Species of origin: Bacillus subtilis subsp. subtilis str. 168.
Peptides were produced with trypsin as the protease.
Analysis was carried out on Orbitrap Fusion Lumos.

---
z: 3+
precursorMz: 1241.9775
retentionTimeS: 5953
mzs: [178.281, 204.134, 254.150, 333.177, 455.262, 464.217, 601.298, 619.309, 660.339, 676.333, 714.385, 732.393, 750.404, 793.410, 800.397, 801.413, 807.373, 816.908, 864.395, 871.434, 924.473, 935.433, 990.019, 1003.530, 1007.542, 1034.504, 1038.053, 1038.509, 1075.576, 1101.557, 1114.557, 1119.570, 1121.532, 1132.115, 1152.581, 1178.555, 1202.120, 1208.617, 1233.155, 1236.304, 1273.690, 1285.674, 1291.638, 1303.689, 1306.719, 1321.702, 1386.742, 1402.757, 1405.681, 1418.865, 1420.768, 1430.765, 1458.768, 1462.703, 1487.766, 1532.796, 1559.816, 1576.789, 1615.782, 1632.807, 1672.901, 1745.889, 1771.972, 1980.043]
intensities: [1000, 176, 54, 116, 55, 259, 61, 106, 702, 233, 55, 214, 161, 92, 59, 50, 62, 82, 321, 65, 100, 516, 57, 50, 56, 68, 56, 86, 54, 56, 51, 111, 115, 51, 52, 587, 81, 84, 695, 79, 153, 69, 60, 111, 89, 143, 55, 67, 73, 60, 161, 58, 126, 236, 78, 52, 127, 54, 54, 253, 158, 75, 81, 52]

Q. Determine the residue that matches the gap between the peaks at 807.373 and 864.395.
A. Subtraction gives 57.022, which matches the residue mass of glycine (G) (57.021).

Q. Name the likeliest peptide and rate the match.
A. ASIYTTISNSVAIVTDGTAILGLGNIGSVAGM(+15.99)PVMEGK
Confidence in the match: 0.99

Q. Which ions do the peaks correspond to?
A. y2+ (204.13), b3-H2O+ (254.15), y3+ (333.18), y4+ (464.22), b6-H2O+ (619.31), y6+ (660.34), b7-H2O+ (732.39), b7+ (750.40), y8-CH4SO+ (800.40), y7+ (807.37), y17++ (816.91), y8+ (864.40), y9-CH4SO+ (871.43), y9+ (935.43), y10+ (1034.50), b10+ (1038.51), y12-CH4SO+ (1114.56), b11-H2O+ (1119.57), y11+ (1121.53), y24++ (1152.58), y12+ (1178.56), y25++ (1202.12), b12+ (1208.62), prec-NH3+++ (1236.30), y27-NH3++ (1285.67), y13+ (1291.64), b13-H2O+ (1303.69), b13+ (1321.70), b14-H2O+ (1402.76), y14+ (1405.68), b14+ (1420.77), y15+ (1462.70), y31++ (1487.77), y17-NH3+ (1615.78), y17+ (1632.81), y18+ (1745.89)

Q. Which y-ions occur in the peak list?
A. y2, y3, y4, y6, y7, y8, y9, y10, y11, y12, y13, y14, y15, y17, y18, y24, y25 and y31.

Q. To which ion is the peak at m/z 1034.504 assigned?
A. It is y10+ at m/z 1034.504: the last 10 residues (VAGMPVMEGK), charge 1+.

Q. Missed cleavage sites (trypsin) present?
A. Zero missed sites.